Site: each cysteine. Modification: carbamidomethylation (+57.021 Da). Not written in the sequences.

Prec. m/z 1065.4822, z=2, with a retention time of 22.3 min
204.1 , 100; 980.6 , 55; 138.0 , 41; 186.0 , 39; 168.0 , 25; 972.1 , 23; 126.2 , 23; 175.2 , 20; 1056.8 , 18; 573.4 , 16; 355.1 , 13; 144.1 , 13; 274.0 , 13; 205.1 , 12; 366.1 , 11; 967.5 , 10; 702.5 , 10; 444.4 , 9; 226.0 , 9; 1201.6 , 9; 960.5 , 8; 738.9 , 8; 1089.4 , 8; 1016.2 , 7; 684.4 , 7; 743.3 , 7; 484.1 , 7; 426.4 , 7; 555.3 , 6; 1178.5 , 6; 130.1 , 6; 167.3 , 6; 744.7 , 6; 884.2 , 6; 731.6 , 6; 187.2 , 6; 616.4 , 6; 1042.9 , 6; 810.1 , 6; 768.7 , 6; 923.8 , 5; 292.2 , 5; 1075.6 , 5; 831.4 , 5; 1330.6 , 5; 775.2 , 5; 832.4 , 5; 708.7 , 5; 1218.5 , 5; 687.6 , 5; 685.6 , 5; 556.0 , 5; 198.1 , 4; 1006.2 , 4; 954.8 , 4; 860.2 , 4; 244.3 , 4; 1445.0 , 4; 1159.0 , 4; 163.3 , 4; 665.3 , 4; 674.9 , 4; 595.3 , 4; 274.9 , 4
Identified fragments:
y_1	175.2
y_3-H2O	426.4
y_3	444.4
y_4-H2O	555.3
y_4	573.4
y_5-H2O	684.4
y_5	702.5
y_11^2	738.9
y_6	831.4
y_7	960.5
y_15^2	980.6
y_16^2	1016.2
parent-H2O^2	1056.8
y_8	1089.4
y_9-NH3	1201.6
y_9	1218.5
y_10-NH3	1330.6
Proposed peptide: VAPQEEEEEEEEEERLR (secure)
Formula: C86H136N24O39
Precursor mass error: +4.8 ppm
Explained intensity: 29%
Bond coverage: 11 of 16
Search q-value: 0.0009
Neutral mass: 2128.950 Da
Residues the ladder does not order: P3-E6, R15-L16

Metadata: Sampled organism(s): Sus scrofa domesticus. Experimental condition: strain: Yorkshire; material: seminal plasma extracellular vesicles; extract: ultracentrifugation-isolated vesicles, urea lysis, FASP trypsin digest. Proteins were digested with trypsin. Setup: Orbitrap Fusion, HCD. Fragment tolerance: 0.5 m/z.